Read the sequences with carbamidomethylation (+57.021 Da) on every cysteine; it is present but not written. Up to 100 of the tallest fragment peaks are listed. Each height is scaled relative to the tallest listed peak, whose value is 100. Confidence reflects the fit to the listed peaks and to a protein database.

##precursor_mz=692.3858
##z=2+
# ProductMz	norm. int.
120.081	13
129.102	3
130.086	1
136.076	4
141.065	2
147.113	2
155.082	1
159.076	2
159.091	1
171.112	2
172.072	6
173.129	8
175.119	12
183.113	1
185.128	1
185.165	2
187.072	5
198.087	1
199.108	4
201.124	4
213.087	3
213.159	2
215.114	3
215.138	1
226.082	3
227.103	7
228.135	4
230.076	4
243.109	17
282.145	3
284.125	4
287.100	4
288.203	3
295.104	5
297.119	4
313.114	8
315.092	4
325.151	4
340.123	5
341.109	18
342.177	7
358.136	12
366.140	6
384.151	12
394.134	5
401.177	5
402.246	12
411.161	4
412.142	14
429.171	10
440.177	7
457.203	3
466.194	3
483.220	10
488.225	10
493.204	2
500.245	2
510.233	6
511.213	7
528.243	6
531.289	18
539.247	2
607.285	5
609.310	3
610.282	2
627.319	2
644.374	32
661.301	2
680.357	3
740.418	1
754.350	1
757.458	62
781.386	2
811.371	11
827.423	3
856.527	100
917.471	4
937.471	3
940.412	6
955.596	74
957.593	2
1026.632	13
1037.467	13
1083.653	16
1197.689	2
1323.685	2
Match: ADNGAVVLLENLR [almost certain]
Elemental formula: C59H102N18O20; Error: +3.8 ppm; Share of listed intensity explained: 67%; Bond coverage: 11 of 12; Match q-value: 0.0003; Protein match: Phosphoglycerate kinase (SMACR_03048, A0A8S8ZW14); Position in protein: 111-123; Precursor neutral mass: 1382.757 Da; Order not shown by the fragments: A1-D2
Fragment matches: y7 = 856.527; y8 = 955.596; y6 = 757.458; y5 = 644.374; y4 = 531.289; b4-NH3 = 341.109; internal NGA = 243.109; y10 = 1083.653; y9 = 1026.632; b4 = 358.136; y1 = 175.119; y3 = 402.246; b5 = 429.171; b6-NH3 = 511.213; internal NGAV = 342.177; internal NG = 172.072; b6 = 528.243; b6-H2O = 510.233; b2 = 187.072; a5 = 401.177; b4-H2O = 340.123; internal DNG = 287.100; internal NL = 228.135; b5-H2O = 411.161; internal DN = 230.076; y2 = 288.203; a2 = 159.076; y11 = 1197.689; internal VL-CO = 185.165; internal VL = 213.159; b7-NH3 = 610.282; internal AV = 171.112; a6 = 500.245

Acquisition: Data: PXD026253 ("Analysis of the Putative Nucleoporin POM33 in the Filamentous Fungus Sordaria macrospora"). Species: Sordaria macrospora. Sample conditions: material: mycelium; medium: biomalt maize medium (BMM), liquid; time: 3 days growth; extract: anti-TagRFP-T pulldown, in-gel tryptic digest. Protease for the digest: trypsin. The instrument was Q Exactive HF. Where isotope peaks gave a fragment's charge, it was converted to its singly charged m/z.